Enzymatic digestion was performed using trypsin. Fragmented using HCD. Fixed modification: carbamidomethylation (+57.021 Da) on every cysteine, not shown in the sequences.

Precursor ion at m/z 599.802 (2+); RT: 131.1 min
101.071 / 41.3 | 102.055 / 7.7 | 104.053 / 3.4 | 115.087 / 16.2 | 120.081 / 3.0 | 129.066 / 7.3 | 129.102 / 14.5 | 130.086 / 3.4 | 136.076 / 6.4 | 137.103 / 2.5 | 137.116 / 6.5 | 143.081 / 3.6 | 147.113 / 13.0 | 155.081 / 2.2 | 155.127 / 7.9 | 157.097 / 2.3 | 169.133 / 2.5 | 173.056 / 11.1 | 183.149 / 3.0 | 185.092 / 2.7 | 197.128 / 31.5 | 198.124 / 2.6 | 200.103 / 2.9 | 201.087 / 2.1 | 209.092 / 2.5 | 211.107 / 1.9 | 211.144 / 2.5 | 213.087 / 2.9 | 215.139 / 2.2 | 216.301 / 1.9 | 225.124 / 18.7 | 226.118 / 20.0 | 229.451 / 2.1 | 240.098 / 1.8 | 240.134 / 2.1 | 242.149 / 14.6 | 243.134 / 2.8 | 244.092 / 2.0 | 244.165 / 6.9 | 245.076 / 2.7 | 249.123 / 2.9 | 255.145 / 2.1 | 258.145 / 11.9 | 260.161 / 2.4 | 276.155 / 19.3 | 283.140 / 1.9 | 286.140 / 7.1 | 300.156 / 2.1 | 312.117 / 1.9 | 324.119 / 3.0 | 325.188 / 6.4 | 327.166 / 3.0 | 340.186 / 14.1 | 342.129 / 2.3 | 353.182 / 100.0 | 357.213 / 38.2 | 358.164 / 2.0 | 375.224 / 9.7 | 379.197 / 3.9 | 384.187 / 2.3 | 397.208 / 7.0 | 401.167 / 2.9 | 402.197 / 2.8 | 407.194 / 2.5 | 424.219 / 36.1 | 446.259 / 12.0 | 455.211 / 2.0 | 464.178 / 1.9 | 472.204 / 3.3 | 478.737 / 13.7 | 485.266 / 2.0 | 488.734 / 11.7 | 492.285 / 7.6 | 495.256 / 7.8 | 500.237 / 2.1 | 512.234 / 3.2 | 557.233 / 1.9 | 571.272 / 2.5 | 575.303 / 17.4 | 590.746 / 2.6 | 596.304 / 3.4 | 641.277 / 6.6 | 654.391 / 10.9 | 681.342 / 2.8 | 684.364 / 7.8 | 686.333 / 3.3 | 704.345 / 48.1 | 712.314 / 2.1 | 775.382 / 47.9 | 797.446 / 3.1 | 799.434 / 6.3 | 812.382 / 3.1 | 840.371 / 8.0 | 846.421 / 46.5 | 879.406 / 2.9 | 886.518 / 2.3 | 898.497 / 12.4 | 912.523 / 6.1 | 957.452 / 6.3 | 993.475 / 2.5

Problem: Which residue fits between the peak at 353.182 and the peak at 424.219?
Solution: The distance between the peaks is 71.037, which fits the residue mass of alanine (A), 71.037.

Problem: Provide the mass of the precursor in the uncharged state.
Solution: Taking the proton mass 1.00728 off the m/z and then multiplying by 2 gives 1197.589 Da.

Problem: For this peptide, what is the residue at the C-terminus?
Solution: K, lysine.

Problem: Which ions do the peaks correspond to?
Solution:
101.071 → immonium Q
102.055 → immonium E
115.087 → internal-AA-CO
129.102 → y1-H2O
130.086 → y1-NH3
143.081 → internal-AA
147.113 → y1
197.128 → a2
200.103 → internal-QA
201.087 → internal-AE
225.124 → b2
242.149 → internal-LQ
258.145 → y2-H2O
276.155 → y2
300.156 → internal-EAV
325.188 → a3
353.182 → b3
357.213 → y3-H2O
375.224 → y3
401.167 → internal-AAEE
407.194 → b4-NH3
424.219 → b4
446.259 → y4
478.737 → y9-H2O²⁺
495.256 → b5
575.303 → y5
686.333 → y6-H2O
704.345 → y6
775.382 → y7
846.421 → y8
957.452 → y9-NH3

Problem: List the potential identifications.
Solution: (-17.03)-QLQAAEEAVEK
Reliability: very strong
Close rivals: nothing close

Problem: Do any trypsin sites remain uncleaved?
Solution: The peptide contains none.